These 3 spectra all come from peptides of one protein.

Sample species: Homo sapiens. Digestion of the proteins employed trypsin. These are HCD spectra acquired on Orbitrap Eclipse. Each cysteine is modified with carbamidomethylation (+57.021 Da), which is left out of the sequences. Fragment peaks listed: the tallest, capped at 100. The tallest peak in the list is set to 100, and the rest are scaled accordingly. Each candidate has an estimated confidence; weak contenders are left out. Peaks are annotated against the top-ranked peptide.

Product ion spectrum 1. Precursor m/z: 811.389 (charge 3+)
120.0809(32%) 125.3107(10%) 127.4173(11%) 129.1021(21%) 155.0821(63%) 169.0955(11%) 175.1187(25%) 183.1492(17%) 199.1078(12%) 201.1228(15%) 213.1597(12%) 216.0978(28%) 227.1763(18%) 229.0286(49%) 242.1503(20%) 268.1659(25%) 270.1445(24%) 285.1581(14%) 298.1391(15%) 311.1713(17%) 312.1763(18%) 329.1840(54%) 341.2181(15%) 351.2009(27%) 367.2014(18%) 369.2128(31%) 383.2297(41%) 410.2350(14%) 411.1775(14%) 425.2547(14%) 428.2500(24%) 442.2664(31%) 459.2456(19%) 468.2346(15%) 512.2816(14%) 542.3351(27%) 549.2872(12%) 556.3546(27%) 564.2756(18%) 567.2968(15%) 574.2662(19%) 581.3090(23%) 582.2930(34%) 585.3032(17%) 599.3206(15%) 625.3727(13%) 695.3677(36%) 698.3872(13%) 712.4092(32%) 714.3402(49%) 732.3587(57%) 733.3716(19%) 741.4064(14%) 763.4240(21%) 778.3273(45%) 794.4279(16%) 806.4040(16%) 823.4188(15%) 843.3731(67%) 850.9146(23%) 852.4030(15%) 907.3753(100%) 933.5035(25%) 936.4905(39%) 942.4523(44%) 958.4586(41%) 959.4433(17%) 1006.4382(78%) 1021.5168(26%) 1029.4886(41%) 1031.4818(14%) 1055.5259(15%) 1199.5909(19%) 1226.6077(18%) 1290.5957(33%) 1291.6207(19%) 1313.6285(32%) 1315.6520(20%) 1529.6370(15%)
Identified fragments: 175.1187 y1; 312.1763 y2; 459.2456 y3; 574.2662 y4; 778.3273 y6; 907.3753 y7; 1006.4382 y8; 1290.5957 y11; 850.9146 y15 2+; 155.0821 b2; 268.1659 b3; 369.2128 b4; 732.3587 b7; 958.4586 b9; 1029.4886 b10; 1199.5909 b12; 1313.6285 b13; 843.3731 y7-CH4SO; 1055.5259 y9-CH4SO; 351.2009 b4-H2O; 585.3032 b6-H2O; 714.3402 b7-H2O; 341.2181 a4; 242.1503 int. ALG; 285.1581 int. LGN; 298.1391 int. PEA; 120.0809 imm. F
Best candidate: PGLTSFEPEALGNLVEGM(+15.99)DFHR, near certain

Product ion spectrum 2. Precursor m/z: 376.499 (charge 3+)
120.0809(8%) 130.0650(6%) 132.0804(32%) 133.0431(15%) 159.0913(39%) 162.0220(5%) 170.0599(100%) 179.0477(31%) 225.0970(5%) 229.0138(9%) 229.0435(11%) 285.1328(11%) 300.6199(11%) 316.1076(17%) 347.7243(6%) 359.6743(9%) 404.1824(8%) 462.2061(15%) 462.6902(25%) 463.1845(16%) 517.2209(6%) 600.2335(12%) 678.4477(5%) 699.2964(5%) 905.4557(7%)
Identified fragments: 179.0477 y1; 316.1076 y2; 600.2335 y4; 300.6199 y4 2+; 699.2964 y5; 462.6902 y7-NH3 2+; 120.0809 imm. F; 133.0431 imm. C(cam); 159.0913 imm. W
Best candidate: WQNVHFHC, near certain

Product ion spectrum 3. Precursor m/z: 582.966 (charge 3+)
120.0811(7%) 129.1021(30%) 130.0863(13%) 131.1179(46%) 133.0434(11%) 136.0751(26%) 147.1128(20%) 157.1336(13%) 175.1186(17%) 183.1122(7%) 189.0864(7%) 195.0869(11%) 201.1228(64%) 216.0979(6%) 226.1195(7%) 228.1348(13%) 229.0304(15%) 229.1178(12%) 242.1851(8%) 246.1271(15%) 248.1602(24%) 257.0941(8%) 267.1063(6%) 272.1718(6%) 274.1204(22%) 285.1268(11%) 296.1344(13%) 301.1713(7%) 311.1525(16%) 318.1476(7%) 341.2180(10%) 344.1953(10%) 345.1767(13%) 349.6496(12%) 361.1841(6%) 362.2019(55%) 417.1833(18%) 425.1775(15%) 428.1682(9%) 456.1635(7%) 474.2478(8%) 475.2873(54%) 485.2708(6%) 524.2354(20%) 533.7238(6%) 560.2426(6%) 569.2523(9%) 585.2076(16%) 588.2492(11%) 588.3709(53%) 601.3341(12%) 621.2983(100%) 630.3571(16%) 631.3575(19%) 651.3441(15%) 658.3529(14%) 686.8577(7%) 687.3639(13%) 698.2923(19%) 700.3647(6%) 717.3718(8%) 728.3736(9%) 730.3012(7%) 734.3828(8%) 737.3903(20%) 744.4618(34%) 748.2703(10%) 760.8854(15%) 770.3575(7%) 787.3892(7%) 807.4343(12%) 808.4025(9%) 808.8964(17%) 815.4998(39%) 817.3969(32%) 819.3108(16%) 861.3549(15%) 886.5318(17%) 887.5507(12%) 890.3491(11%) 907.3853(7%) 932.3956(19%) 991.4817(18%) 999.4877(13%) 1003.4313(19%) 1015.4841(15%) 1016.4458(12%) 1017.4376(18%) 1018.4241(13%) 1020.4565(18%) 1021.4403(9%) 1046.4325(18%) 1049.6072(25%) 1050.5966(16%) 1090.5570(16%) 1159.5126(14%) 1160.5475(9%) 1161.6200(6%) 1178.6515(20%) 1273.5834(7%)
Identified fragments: 147.1128 y1; 248.1602 y2; 362.2019 y3; 475.2873 y4; 588.3709 y5; 744.4618 y6; 815.4998 y7; 886.5318 y8; 1049.6072 y9; 1178.6515 y10; 658.3529 y11 2+; 686.8577 y12 2+; 737.3903 y13 2+; 817.3969 y14 2+; 274.1204 b2; 569.2523 b5; 285.1268 b5 2+; 698.2923 b6; 349.6496 b6 2+; 861.3549 b7; 932.3956 b8; 1003.4313 b9; 1159.5126 b10; 129.1021 y1-H2O; 130.0863 y1-NH3; 344.1953 y3-H2O; 345.1767 y3-NH3; 1161.6200 y10-NH3; 728.3736 y13-H2O 2+; 808.4025 y14-H2O 2+; 808.8964 y14-NH3 2+; 246.1271 a2; 195.0869 int. GH; 216.0979 int. NT; 228.1348 int. AK(+27.99); 267.1063 int. HE; 296.1344 int. TGH; 341.2180 int. AK(+27.99)I; 425.1775 int. TGHE; 456.1635 int. CTGH; 133.0434 imm. C(cam); 136.0751 imm. Y
Best candidate: LCTGHEYAAK(+27.99)IINTK, very likely

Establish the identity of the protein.
Calcium/calmodulin-dependent protein kinase type II subunit beta (CAMK2B, Q13554).

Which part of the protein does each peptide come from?
LCTGHEYAAKIINTK (34-48), PGLTSFEPEALGNLVEGMDFHR (563-584), WQNVHFHC (650-657).

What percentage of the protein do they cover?
Residue count: 45 covered of 666 total (7%).